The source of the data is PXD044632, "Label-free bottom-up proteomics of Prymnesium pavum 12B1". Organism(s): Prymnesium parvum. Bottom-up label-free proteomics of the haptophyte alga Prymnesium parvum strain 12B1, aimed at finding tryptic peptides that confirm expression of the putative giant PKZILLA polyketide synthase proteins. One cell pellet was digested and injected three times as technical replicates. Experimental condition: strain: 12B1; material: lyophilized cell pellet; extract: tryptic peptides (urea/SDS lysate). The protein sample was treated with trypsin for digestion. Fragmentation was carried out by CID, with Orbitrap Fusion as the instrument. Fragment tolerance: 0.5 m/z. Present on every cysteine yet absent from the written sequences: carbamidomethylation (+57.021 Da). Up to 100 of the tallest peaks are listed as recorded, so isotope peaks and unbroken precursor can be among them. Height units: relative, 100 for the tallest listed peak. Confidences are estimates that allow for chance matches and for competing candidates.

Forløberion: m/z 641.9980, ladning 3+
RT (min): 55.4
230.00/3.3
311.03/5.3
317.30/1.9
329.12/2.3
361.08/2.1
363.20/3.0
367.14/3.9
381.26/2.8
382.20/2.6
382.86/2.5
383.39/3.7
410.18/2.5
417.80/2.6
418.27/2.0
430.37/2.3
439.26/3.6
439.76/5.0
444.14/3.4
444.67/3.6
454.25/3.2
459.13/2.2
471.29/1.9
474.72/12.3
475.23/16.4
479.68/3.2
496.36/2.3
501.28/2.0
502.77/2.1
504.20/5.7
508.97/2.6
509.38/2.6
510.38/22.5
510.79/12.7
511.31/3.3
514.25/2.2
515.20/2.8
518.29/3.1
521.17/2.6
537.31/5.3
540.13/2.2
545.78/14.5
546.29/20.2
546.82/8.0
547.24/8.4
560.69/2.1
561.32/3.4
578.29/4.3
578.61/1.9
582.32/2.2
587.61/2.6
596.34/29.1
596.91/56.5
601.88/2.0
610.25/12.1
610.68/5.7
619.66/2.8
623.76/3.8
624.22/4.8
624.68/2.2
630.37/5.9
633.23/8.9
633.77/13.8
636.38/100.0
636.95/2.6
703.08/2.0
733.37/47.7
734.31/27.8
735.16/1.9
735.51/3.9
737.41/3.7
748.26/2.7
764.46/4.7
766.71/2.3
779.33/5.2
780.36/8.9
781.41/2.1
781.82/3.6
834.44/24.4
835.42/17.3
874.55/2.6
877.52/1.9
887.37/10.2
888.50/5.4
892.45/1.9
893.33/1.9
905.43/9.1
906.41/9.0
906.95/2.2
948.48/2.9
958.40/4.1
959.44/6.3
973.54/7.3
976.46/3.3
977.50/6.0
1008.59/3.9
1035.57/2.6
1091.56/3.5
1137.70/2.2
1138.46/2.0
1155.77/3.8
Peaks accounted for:
363.20  y_3
474.72  b_10++
510.38  b_11++
521.17  y_5
546.29  b_12++
596.34  b_13++
636.38  y_6
733.37  y_7
734.31  y_7 M+1
764.46  b_8
834.44  y_8
877.52  b_9
887.37  y_9-H2O
905.43  y_9
948.48  b_10
976.46  y_10
Top hit: ARPAPEAALAAATPDSATSR
ID confidence: fairly confident
Modifications: none; Chemical formula: C80H134N26O29; Monoisotopic mass: 1922.9810 Da; Precursor mass error: -4.6 ppm; Bonds covered: 9 of 19; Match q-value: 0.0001; Protein match: Autophagy-related protein 9 (AB1Y20_008658, A0AB34ITV7); Residues: 417-436; Neutral mass: 1922.972 Da; Order not fixed by the main ion series: A1-A8, S16-A17, T18-R20